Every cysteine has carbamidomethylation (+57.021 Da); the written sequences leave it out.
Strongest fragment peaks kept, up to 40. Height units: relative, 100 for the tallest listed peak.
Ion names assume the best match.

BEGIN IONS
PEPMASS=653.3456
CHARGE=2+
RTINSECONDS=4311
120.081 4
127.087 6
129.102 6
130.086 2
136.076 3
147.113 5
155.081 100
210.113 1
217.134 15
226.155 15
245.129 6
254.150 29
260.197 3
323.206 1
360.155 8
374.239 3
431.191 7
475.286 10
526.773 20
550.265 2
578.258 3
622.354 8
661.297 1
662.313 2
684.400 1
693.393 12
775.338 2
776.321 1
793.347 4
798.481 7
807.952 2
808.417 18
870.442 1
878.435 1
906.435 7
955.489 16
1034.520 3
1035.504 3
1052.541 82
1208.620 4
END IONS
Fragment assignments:
- 147.113: y1+
- 260.197: y2+
- 374.239: y3+
- 475.286: y4+
- 622.354: y5+
- 693.393: y6+
- 808.417: y7+
- 955.489: y8+
- 1052.541: y9+
- 526.773: y9++
- 1208.620: y11+
- 155.081: b2+
- 254.150: b3+
- 129.102: y1-H2O+
- 130.086: y1-NH3+
- 1035.504: y9-NH3+
- 127.087: a2+
- 226.155: a3+
- 217.134: internal PF-CO
- 245.129: internal PF
- 360.155: internal PFD
- 431.191: internal PFDA
- 578.258: internal PFDAF
- 120.081: immonium F
Interpretation: PGVPFDAFTNLK (99%)
Modified residues: none; Matched intensity: 90%; Bonds covered: 11 of 11; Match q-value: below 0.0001; Taxon: Sordaria macrospora; Neutral mass: 1304.677 Da

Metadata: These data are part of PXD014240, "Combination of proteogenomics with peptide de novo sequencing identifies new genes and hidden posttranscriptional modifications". The sample was obtained from Sordaria macrospora. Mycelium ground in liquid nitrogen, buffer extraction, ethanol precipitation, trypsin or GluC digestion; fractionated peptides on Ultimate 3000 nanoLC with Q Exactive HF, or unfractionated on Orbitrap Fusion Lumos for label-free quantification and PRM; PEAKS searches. Recorded for this sample: strain: R19027 (wild type); genotype: wild type; genome: PRJNA391581; material: mycelium; time: 7 days; medium: BMM liquid medium; method: trypsin digestion, pH 8. The peptides come from proteins digested with trypsin.